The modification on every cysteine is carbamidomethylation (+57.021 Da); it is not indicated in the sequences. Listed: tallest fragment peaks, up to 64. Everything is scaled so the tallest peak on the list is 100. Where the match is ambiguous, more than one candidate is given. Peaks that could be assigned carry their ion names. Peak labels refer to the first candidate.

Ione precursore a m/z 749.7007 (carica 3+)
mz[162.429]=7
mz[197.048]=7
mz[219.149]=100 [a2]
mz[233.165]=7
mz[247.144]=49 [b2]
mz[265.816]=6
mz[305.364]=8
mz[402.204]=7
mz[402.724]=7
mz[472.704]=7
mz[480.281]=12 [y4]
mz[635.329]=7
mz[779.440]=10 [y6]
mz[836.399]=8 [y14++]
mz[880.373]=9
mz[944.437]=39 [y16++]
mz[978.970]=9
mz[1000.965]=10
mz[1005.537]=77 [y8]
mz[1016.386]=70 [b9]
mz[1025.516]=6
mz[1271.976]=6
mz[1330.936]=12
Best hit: VFITDDATDLIPEWLSFVK + a calcium ion in place of two protons (+37.947 Da) (site open)
P(correct): 0.40
Alternatives: anything else [0.60]

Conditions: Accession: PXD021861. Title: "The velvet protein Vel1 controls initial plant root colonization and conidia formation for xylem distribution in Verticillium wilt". The sample was sourced from Verticillium dahliae JR2. The sample: strain: JR2; material: mycelium; medium: potato dextrose medium; time: 72 h growth; extract: GFP-Trap affinity pull-down. Peptides were generated by digestion with trypsin. MS instrument: Q Exactive HF. Fragment peaks have been charge-reduced to 1+ wherever their charge could be determined.